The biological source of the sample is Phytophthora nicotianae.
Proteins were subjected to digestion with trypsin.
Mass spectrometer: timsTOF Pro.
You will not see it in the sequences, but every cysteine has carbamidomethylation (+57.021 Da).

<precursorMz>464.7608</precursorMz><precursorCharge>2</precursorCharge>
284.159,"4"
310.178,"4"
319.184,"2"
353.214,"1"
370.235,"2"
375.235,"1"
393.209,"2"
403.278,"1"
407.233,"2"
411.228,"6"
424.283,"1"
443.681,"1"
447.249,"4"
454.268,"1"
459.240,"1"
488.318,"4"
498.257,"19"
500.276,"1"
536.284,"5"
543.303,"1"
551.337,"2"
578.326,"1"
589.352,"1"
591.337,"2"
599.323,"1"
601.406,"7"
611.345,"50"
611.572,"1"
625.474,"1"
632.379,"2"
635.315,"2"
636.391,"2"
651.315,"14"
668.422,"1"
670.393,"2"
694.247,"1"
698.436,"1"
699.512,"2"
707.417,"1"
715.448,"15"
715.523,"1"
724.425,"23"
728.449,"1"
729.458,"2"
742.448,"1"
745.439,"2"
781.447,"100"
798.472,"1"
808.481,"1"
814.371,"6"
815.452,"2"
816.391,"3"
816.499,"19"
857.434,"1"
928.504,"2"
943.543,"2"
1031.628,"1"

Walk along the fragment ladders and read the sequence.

The neutral mass is 927.507 Da for the 2+ precursor at m/z 464.7608.

y-ion series, C-terminus onward, starting at 19.018 (water plus a proton):
y2 310.178: +291.160 = a mass that would fit K + Y
y3 411.228: +101.050 = T
y4 498.257: +87.029 = S
y5 611.345: +113.088 = L/I
y6 724.425: +113.080 = L/I
y7 781.447: +57.022 = G
End of the y ladder to MH+: 147.07 = F

So far the sequence reads FGLLST<291.160>, with masses in place of the unread parts. Any L could be I.

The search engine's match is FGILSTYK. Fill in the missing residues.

291.160: YK, 291.158 by calculation
The peptide's calculated mass is 927.507 Da.

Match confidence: confident
Assigned peaks: 781.45 -> y7, 611.35 -> y5, 724.43 -> y6, 498.26 -> y4, 411.23 -> y3, 310.18 -> y2, 393.21 -> y3-H2O